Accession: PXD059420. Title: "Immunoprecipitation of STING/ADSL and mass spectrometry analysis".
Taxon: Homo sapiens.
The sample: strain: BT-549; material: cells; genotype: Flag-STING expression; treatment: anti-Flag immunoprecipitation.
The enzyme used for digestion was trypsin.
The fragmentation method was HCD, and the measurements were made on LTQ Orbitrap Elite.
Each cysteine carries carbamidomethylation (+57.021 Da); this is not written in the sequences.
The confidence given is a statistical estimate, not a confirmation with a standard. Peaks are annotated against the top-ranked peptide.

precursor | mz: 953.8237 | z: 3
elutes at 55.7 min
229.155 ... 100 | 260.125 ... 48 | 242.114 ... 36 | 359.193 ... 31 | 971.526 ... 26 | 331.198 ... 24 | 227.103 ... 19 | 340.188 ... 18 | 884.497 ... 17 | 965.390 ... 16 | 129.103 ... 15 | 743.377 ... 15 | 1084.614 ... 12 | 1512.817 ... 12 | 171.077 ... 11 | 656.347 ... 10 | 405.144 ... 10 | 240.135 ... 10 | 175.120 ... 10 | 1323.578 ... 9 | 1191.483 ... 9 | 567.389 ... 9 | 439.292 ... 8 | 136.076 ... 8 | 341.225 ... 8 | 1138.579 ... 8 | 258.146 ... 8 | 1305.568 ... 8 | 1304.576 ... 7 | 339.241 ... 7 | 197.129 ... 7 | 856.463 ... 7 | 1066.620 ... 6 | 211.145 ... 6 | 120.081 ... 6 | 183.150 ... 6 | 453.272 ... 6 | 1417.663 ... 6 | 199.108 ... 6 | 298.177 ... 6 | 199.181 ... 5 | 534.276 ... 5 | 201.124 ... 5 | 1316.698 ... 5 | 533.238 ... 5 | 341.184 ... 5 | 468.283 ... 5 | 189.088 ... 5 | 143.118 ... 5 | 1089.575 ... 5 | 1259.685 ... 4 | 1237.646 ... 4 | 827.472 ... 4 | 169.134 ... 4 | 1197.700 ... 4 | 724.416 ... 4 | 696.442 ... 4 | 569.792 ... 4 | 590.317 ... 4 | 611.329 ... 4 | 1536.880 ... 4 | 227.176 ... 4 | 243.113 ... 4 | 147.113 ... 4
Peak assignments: y2 at 229.155, y4 at 439.292, y5 at 567.389, y7 at 827.472, y8 at 884.497, y9 at 971.526, y10 at 1084.614, y11 at 1197.700, y14 at 1536.880, b2 at 189.088, b3 at 260.125, b4 at 359.193, b13 at 1323.578, y2-H2O at 211.145, b2-H2O at 171.077, b3-H2O at 242.114, b4-H2O at 341.184, b13-H2O at 1305.568, a4 at 331.198, internal VP-CO at 169.134, internal VP at 197.129, internal EP-CO at 199.108, internal LL-CO at 199.181, internal IS at 201.124, internal EP at 227.103, internal LL at 227.176, internal EK-H2O at 240.135, internal EK at 258.146, internal KPL at 339.241, internal PEL at 340.188, internal SGME at 405.144, internal PELL at 453.272, internal EKPL at 468.283
Suggested sequence: TSAVPSTSTM(+15.99)SQEPELLISGMEKPLPL
Match probability: 80%
Runners-up: TSAVP(+15.99)STSTMSQEPELLISGMEKPLPL (20%)
Same sequence; the site is what is uncertain.
Source protein: Stimulator of interferon genes protein (STING1, Q86WV6)
Position in protein: 348-374